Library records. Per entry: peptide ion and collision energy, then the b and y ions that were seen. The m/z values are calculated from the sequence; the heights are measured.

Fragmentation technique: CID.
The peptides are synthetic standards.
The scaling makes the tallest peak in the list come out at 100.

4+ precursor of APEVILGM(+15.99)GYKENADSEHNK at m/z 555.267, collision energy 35
169.097	8	b2
176.424	1	y4^3
199.611	7	y3^2
205.435	1	y5^3
261.156	7	y2
264.132	1	y4^2
267.456	1	y7^3
298.140	19	b3
305.470	1	y8^3
307.648	27	y5^2
348.484	1	y9^3
365.162	8	y6^2
391.183	4	y10^3
397.208	20	b4
398.215	14	y3
400.680	6	y7^2
445.537	3	y11^3
457.702	6	y8^2
464.544	7	y12^3
510.292	27	b5
513.556	12	y13^3
527.257	21	y4
532.563	100	y14^3
586.271	11	y10^2
588.310	2	b11^2
614.289	20	y5
623.376	16	b6
640.976	41	y17^3
652.831	6	b12^2
653.304	16	b18^3
667.802	7	y11^2
680.398	13	b7
691.318	6	b19^3
696.313	39	y12^2
709.853	8	b13^2
716.341	35	y19^3
729.316	18	y6
745.371	5	b14^2
769.831	8	y13^2
798.341	67	y14^2
800.353	4	y7
802.885	11	b15^2
827.433	2	b8
846.401	7	b16^2
854.883	45	y15^2
884.455	3	b9
910.922	2	b17^2
911.425	10	y16^2
914.396	2	y8
979.452	1	b18^2
1025.481	1	y18^2
1036.473	1	b19^2
1043.439	1	y9
1047.518	1	b10
1074.007	1	y19^2
1171.534	1	y10
1175.613	1	b11
1304.656	1	b12
1334.597	1	y11
1418.698	1	b13
1489.736	1	b14